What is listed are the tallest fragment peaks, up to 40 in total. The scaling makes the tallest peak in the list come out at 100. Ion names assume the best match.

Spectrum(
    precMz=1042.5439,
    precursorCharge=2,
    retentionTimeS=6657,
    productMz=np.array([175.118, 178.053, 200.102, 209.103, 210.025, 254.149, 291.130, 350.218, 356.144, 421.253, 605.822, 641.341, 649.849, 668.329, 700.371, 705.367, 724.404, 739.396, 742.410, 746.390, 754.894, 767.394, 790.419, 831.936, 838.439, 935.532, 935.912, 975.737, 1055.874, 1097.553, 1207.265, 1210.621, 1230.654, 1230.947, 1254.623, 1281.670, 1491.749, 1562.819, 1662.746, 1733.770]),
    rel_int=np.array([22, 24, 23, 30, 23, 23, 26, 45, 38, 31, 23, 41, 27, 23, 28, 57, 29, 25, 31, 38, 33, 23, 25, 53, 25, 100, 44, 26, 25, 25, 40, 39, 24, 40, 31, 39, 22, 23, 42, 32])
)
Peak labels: 705.37 b13++; 831.94 b16-H2O++; 641.34 b12++; 1281.67 b12+; 1210.62 b11+; 746.39 b14-NH3++; 356.14 int PEE; 754.89 b14++; 742.41 b7+; 724.40 b7-H2O+; 291.13 y3+; 1097.55 b10+; 790.42 b15++; 1562.82 b15-NH3+; 668.33 int PEEIAQ; 605.82 b11++; 1491.75 b14-NH3+
Top hit: QSKPVTTPEEIAQVATISAN
Assignment confidence: 0.90
Formula: C89H150N24O33
Error: -3.1 ppm
Precursor neutral mass: 2083.073 Da
Termini: one end was not made by the enzyme
Order taken from the database: Q1-T7, P8-E10, T16-I17, S18-N20

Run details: The study covers Homo sapiens and Mus musculus. Enzymatic digestion was performed using trypsin. Which instrument? Q Exactive.